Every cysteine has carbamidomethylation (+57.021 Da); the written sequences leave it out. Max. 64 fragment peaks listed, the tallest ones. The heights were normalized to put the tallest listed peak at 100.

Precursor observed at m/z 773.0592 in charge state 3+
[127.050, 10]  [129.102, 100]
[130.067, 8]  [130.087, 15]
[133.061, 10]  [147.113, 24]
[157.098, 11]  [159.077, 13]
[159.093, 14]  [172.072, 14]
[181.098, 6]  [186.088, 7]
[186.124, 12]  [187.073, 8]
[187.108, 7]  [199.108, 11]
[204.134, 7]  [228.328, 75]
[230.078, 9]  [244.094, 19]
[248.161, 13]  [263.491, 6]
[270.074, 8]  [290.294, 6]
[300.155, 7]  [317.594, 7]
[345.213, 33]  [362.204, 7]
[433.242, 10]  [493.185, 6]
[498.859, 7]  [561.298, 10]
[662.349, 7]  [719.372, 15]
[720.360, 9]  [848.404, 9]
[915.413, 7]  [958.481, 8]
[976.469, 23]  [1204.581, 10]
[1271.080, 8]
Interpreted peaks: 129.102 (y1-18) | 130.087 (y1-17) | 147.113 (y1) | 186.124 (y2-18) | 187.108 (y2-17) | 204.134 (y2) | 244.094 (b2) | 362.204 (y4) | 433.242 (y5) | 561.298 (y7) | 662.349 (y8) | 719.372 (y9) | 848.404 (y10) | 976.469 (y12) | 1204.581 (y14)
Putative peptide: DQITGNAVKSVEVGAEGTGAAGTGK (prob. 90%)
Modifications: none
Elemental formula: C95H161N29O38
Monoisotopic mass: 2316.1557 Da
Mass error: +0.0 ppm
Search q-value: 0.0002
Order taken from the database: D1-Q2, I3-V11, E12-V13, G14-A15, G19-A20, G22-T23

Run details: The sample derives from Kingella kingae PYKK081. Experimental condition: strain: KK03; genotype: wild type; material: purified type IV pili; medium: chocolate agar. The peptides come from proteins digested with trypsin. Spectrometer: Orbitrap Exploris 480.